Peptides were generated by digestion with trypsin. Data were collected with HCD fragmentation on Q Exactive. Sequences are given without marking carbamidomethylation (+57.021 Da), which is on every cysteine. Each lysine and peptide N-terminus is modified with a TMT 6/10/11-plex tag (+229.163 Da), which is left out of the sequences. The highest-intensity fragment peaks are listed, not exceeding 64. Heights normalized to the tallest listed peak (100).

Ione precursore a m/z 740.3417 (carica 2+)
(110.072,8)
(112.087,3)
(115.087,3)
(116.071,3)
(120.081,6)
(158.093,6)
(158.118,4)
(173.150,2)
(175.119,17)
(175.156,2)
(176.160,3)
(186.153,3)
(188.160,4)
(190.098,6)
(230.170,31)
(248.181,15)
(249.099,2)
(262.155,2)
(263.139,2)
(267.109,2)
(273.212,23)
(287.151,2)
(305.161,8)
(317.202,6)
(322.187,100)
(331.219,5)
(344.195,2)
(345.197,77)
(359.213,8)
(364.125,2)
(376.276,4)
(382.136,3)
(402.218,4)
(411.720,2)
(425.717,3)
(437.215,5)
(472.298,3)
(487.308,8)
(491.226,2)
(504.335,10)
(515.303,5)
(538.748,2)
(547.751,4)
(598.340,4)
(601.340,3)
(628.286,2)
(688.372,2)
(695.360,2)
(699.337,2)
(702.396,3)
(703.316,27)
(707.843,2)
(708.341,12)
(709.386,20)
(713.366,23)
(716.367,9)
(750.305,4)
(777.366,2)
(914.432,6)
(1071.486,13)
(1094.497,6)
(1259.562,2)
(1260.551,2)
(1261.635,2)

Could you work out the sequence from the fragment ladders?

The uncharged mass of the precursor at m/z 740.3417 (2+) is 1478.669 Da.

y fragments, read from the C-terminus, starting with one water and one proton (19.018):
y1 175.119: +156.101 = R
y2 322.187: +147.068 = F
y3 437.215: +115.028 = D
y5 703.316: +266.101 = a gap that may be E + H (this step gives no order)
How far from the last y ion to MH+? 776.36 = an unresolved gap

Beginning at a proton (1.007), read the b ions from the N-terminus:
b1 345.197: +344.190 = perhaps D, after taking off the terminal +229.16
b2 402.218: +57.021 = G
b3 515.303: +113.085 = L/I
b5 777.366: +262.063 = a gap that may be D + M(+15.99), or M + M (this step gives no order)
b6 914.432: +137.066 = H

The complement of y 437.215 lies 129.04 from b 914.432: E

Sequence with mass gaps: <344.190>GL<262.063>HEDFR. Read L as L or I.

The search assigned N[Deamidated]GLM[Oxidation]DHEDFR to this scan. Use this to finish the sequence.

344.190: [TMT6plex]-N[Deamidated], 344.190 by calculation
262.063: M[Oxidation]D, 262.062 by calculation
The peptide's calculated mass is 1478.666 Da.

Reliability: 0.99
Matched peaks: y1+ (175.119) | y2+ (322.187) | y3+ (437.215) | y5+ (703.316) | b1+ (345.197) | b2+ (402.218) | b3+ (515.303) | b5+ (777.366) | b6+ (914.432) | y1-NH3+ (158.093) | y2-NH3+ (305.161) | y9-CH4SO+ (1071.486) | b4-CH4SO+ (598.340) | b5-CH4SO+ (713.366) | b8-CH4SO+ (1094.497) | a1+ (317.202) | a3+ (487.308) | parent-CH4SO++ (708.341) | int(HE-H2O) (249.099) | int(HE) (267.109) | int(DHE-H2O) (364.125) | int(DHE) (382.136) | H immonium (110.072) | R-NH3 immonium (112.087) | F immonium (120.081) | cleaved tag (230.170)